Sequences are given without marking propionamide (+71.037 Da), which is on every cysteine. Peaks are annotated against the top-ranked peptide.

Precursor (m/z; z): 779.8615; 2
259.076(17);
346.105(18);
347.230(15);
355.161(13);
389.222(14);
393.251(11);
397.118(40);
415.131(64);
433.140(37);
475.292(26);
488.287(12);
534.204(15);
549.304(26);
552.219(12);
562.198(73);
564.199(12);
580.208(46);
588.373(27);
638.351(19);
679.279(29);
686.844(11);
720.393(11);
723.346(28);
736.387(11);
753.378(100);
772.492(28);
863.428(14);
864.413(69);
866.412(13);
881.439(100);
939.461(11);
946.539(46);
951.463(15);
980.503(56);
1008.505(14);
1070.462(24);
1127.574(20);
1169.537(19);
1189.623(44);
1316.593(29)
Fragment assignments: y3 393.251, y6 638.351, b2 259.076, b3 346.105, b4 433.140, b5 580.208, b6 679.279, y8-NH3 863.428, b4-H2O 415.131, b5-H2O 562.198
Putative IDs: {"(-17.03)-QM(+15.99)SSFVQNGSTFVK": 0.99}
Chemical formula: C68H103N17O23S | Calculated monoisotopic mass: 1557.7133 Da | Backbone bonds with an ion: 7 of 13 | Observed mass: 1557.708 Da | Order not fixed by the main ion series: Q1-M2, Q7-N8, G9-T11, F12-K14

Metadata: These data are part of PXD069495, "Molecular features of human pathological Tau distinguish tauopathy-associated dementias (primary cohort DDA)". This sample is of Homo sapiens origin. Sample details: material: cerebral cortex; clinical group: Alzheimer disease; extract: sarkosyl-insoluble fraction. Proteolytic enzyme: trypsin. The peptides were measured on timsTOF Pro.